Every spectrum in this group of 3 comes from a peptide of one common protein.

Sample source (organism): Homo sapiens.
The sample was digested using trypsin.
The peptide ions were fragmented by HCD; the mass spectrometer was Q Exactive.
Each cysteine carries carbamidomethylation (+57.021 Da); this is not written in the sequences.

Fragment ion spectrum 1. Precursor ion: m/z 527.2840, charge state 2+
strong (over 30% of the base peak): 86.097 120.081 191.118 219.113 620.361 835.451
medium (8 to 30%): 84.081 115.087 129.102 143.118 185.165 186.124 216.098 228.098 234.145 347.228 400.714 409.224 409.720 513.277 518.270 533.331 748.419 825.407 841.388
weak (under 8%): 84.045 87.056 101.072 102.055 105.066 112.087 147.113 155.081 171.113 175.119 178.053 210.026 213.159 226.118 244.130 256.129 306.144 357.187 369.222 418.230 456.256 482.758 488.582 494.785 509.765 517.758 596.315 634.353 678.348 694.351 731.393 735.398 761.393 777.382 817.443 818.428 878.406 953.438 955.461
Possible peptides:
1. AFSQSSVLSK - near certain
Peak identities: immonium Q-NH3 = 84.05, immonium K-NH3 = 84.08, immonium L/I = 86.10, immonium Q = 101.07, immonium F = 120.08, y1-H2O = 129.10, y1 = 147.11, VL-CO internal = 185.17, a2 = 191.12, VL internal = 213.16, SQ internal = 216.10, b2 = 219.11, y2 = 234.15, b3 = 306.14, y3 = 347.23, y8-H2O++ = 409.22, y8-NH3++ = 409.72, y8++ = 418.23, y9-H2O++ = 482.76, y5 = 533.33, y6 = 620.36, y7-NH3 = 731.39, y7 = 748.42, y8-H2O = 817.44, y8-NH3 = 818.43, y8 = 835.45

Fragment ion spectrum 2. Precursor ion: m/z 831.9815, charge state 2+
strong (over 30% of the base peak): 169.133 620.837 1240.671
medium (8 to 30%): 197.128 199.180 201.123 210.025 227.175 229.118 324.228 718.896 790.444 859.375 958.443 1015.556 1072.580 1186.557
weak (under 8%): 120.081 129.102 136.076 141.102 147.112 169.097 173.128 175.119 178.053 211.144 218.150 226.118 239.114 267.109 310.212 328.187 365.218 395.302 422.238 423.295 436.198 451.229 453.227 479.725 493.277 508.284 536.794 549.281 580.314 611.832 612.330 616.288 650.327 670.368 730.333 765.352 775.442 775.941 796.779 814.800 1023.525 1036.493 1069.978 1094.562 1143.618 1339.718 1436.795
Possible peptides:
1. LLPVPAGPQPLSFQAK - near certain
Peak identities: immonium F = 120.08, y1-H2O = 129.10, PA-CO internal = 141.10, y1 = 147.11, PA internal = 169.10, PV-CO internal = 169.13, PV internal = 197.13, a2 = 199.18, y2-NH3 = 201.12, LP internal = 211.14, y2 = 218.15, PQ internal = 226.12, b2 = 227.18, LPV internal = 310.21, b3 = 324.23, PVPA internal = 365.22, a4 = 395.30, PVPAG internal = 422.24, b4 = 423.30, PAGPQ internal = 451.23, y4 = 493.28, y9++ = 508.28, y10++ = 536.79, y5 = 580.31, y12-H2O++ = 611.83, y12-NH3++ = 612.33, y12++ = 620.84, y13++ = 670.37, y14++ = 718.90, y15++ = 775.44, y15++ M+1 = 775.94, y7 = 790.44, y9 = 1015.56, y10 = 1072.58, y11 = 1143.62, y12 = 1240.67, y14 = 1436.80

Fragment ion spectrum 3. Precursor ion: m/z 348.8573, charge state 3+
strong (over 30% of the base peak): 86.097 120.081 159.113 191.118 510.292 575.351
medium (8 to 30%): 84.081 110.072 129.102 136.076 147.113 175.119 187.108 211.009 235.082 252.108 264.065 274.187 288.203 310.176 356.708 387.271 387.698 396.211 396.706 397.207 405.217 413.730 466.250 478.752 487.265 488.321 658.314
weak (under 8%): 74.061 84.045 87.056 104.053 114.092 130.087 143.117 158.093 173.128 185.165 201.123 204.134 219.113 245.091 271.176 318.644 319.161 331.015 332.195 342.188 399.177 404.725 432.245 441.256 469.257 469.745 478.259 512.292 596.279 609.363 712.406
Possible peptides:
1. AFNHSTVLR - near certain
Peak identities: immonium T = 74.06, immonium L/I = 86.10, immonium N = 87.06, immonium H = 110.07, immonium F = 120.08, y1-NH3 = 158.09, TV-CO internal = 173.13, y1 = 175.12, a2 = 191.12, TV internal = 201.12, b2 = 219.11, NH internal = 252.11, y2-NH3 = 271.18, y2 = 288.20, y6++ = 356.71, y3 = 387.27, FNH internal = 399.18, y7-H2O++ = 404.73, y7-NH3++ = 405.22, y7++ = 413.73, y8-H2O++ = 478.26, y8-NH3++ = 478.75, y8++ = 487.27, y4 = 488.32, y5 = 575.35, y6 = 712.41

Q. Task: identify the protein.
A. Zinc finger protein 250 (ZNF250, P15622).

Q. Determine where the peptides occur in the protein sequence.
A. LLPVPAGPQPLSFQAK (6-21), AFSQSSVLSK (235-244), AFNHSTVLR (319-327).

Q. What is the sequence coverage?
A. Sequence coverage: 35/560 residues, 6%.